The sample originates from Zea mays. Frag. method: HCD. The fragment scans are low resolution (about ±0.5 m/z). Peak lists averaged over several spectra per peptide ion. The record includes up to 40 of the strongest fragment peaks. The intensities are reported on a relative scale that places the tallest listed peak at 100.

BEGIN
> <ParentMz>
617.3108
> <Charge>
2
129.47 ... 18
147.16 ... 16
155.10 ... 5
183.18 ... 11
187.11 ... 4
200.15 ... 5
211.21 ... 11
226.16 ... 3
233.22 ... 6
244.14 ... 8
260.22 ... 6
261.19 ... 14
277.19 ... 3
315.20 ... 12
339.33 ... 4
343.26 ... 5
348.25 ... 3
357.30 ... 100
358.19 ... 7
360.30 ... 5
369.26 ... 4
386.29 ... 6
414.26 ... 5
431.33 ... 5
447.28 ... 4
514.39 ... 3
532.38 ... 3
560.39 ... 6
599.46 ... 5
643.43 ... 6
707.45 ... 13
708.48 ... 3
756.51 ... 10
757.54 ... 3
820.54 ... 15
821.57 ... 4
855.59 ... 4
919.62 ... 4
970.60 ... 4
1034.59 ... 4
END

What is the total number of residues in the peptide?
12 residues.

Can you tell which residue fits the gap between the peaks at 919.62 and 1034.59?
The spacing comes out at 114.97. That corresponds to aspartate (D), residue mass 115.03.

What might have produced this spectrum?
AGADVIM[Oxidation]EAVNK
Assignment confidence: very strong, 99%

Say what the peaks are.
147.16: y1
183.18: b3-NH3
200.15: b3
244.14: y2-NH3
261.19: y2
315.20: b4
343.26: y3-NH3
360.30: y3
386.29: a5
431.33: y4
560.39: y5
707.45: y6
708.48: y6 13C
820.54: y7
821.57: y7 13C
919.62: y8
1034.59: y9

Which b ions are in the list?
b3 and b4.